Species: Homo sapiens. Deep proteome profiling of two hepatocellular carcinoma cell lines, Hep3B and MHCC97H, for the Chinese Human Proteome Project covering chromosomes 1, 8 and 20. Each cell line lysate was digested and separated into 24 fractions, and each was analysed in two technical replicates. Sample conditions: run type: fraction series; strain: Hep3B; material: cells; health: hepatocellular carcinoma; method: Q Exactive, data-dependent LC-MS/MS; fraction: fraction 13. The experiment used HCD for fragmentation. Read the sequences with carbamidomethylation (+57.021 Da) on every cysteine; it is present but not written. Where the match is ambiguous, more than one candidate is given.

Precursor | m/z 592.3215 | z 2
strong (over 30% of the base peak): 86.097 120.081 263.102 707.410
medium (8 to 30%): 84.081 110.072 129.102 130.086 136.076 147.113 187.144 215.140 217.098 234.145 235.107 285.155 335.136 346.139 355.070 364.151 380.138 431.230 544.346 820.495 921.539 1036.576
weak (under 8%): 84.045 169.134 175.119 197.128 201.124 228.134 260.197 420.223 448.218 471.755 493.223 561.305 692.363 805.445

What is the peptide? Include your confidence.
FDTLYGNLLK
Confidence: secure

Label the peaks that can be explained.
120.081 F immonium, 86.097 L/I immonium, 707.410 y6, 263.102 b2, 235.107 a2, 544.346 y5, 921.539 y8, 147.113 y1, 364.151 b3, 187.144 int(TL-CO), 129.102 y1-H2O, 820.495 y7, 346.139 b3-H2O, 136.076 Y immonium, 130.086 y1-NH3, 1036.576 y9, 215.140 int(TL), 84.081 K-NH3 immonium, 285.155 int(GNL), 335.136 int(YGN), 260.197 y2, 448.218 int(LYGN), 228.134 int(NL), 197.128 int(TL-H2O)